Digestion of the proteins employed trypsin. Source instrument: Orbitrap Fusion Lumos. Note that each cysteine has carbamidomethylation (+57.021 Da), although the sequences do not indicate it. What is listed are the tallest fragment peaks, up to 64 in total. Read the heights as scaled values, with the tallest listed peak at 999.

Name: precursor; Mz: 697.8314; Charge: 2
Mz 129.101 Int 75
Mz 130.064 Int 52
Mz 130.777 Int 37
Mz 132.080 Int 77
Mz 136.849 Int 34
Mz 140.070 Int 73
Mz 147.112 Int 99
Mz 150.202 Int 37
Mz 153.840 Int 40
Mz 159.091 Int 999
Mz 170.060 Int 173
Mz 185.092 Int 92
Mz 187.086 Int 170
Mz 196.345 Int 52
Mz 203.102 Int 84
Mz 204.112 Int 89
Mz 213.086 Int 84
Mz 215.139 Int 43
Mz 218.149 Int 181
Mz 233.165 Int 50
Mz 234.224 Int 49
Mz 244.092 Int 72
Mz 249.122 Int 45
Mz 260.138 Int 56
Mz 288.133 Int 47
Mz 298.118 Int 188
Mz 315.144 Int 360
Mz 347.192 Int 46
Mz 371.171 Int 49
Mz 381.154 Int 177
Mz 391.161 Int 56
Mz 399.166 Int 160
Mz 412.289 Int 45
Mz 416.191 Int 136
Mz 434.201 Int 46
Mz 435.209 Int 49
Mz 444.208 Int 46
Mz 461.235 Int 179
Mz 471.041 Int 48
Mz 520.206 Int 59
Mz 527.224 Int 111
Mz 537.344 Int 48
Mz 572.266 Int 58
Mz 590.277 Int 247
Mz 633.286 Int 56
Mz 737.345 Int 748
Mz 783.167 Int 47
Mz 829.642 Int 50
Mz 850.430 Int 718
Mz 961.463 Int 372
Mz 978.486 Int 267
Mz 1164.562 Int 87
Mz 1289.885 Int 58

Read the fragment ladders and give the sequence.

Since the precursor at m/z 697.8314 has charge 2+, its neutral mass is 1393.648 Da.

y series, C-terminal residue first, counted from water plus a proton (19.018):
y1 147.112: +128.094 = K
y2 218.149: +71.037 = A
y3 347.192: +129.043 = E
y4 461.235: +114.043 = N
y5 590.277: +129.042 = E
y6 737.345: +147.068 = F
y7 850.430: +113.085 = L/I
y8 978.486: +128.056 = Q
y9 1164.562: +186.076 = W
Delta mass, final y ion to intact peptide (MH+): 230.09 = a gap that could be E + T, or M + V

The steps fix [gap 230.09]WQLFENEAK, where a mass stands for residues that they leave open. L = Leu or Ile.

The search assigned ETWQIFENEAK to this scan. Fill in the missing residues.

230.09: ET, 230.090 by calculation
The whole peptide comes to 1393.651 Da, against 1393.648 measured.

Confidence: high
Fragment assignments:
mz,ion
129.101,y1-H2O
147.112,y1
159.091,immonium W
203.102,a2
213.086,b2-H2O
218.149,y2
244.092,internal-EN
260.138,internal-TW-CO
288.133,internal-TW
315.144,internal-WQ
347.192,y3
391.161,internal-FEN
399.166,b3-H2O
416.191,internal-TWQ
444.208,y4-NH3
461.235,y4
520.206,internal-FENE
527.224,b4-H2O
572.266,y5-H2O
590.277,y5
737.345,y6
850.430,y7
961.463,y8-NH3
978.486,y8
1164.562,y9